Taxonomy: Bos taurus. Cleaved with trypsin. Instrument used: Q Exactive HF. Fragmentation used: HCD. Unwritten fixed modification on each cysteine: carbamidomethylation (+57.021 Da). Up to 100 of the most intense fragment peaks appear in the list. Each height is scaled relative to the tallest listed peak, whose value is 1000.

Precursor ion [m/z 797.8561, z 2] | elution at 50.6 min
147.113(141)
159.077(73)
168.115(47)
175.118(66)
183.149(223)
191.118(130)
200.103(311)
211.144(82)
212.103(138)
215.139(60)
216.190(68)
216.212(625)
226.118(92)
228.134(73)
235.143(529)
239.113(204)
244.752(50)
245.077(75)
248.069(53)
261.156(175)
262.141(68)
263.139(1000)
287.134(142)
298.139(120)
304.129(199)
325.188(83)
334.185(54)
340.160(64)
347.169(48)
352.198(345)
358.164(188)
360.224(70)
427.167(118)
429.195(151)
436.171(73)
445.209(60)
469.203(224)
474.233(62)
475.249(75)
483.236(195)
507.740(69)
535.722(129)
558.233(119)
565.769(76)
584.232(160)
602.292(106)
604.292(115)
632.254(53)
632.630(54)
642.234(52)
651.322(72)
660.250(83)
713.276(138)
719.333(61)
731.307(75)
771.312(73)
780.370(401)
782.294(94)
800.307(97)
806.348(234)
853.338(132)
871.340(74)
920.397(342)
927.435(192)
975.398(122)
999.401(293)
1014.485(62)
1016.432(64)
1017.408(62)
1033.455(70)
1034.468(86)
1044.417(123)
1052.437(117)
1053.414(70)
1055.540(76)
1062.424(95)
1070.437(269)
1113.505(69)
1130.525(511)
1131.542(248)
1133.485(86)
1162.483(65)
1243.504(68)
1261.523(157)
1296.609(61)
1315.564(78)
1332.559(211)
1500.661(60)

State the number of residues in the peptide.
Residues: 15.

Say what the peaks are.
263.139 is b2 +VY | 474.233 is b4 +PN | 602.292 is b6 +GA | 975.398 is b9 +EDE | 1062.424 is b10 +S | 1133.485 is b11 +A | 1261.523 is b12 +Q | 1332.559 is b13 +A | 445.209 is y4-NH3 | 1044.417 is b10-H2O | 1243.504 is b12-H2O | 235.143 is a2 | 287.134 is SAQ internal | 340.160 is PNGA internal | 347.169 is QAF internal | 469.203 is PNGAE internal | 584.232 is PNGAED internal

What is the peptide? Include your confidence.
VYPNGAEDESAQAFP
Confidence: 0.99
Not ruled out: none close

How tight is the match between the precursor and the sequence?
theoretical_mz=797.8546; error=+1.8 ppm.

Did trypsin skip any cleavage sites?
Zero missed sites.